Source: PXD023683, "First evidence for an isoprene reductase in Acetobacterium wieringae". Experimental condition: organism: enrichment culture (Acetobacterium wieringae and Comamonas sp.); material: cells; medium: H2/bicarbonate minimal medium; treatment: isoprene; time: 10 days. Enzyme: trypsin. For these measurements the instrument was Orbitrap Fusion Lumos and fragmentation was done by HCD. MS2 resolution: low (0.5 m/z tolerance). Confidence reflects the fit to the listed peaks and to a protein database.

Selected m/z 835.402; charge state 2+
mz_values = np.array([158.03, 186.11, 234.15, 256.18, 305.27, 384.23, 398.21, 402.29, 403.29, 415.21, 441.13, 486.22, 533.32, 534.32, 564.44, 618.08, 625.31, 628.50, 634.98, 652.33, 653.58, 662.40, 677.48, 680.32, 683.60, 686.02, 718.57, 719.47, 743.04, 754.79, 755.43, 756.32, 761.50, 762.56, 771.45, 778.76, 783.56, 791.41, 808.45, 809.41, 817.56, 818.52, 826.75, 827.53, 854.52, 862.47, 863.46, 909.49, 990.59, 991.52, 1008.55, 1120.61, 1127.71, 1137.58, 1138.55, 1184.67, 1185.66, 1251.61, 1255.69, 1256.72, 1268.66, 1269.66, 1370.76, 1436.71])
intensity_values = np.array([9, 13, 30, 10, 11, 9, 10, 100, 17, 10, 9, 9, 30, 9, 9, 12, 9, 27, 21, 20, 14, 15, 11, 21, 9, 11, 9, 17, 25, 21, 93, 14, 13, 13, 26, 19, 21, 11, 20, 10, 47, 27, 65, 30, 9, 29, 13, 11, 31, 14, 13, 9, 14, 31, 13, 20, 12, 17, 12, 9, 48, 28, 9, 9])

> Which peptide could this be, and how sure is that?
1. NANDAGHKTVEMPASK (prob. 99%)

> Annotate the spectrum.
b2	186.11
y2	234.15
y3	305.27
y4-18	384.23
b4-17	398.21
y4	402.29
y4 13C	403.29
b4	415.21
b5	486.22
y5	533.32
y5 13C	534.32
y10^2	564.44
y12^2	628.50
b12^2	634.98
a7	652.33
y6	662.40
b7	680.32
y13^2	686.02
y14^2	743.04
y7	761.50
b15^2	762.56
b8-17	791.41
b8	808.45
b8 13C	809.41
p-18^2	826.75
y8	862.47
y8 13C	863.46
b9	909.49
y9	990.59
b10	1008.55
b11-17	1120.61
y10	1127.71
b11	1137.58
b11 13C	1138.55
y11	1184.67
y11 13C	1185.66
b12-17	1251.61
y12	1255.69
y12 13C	1256.72
b12	1268.66
b12 13C	1269.66
y13	1370.76
b14	1436.71

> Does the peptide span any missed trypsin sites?
Yes, 1: after K8.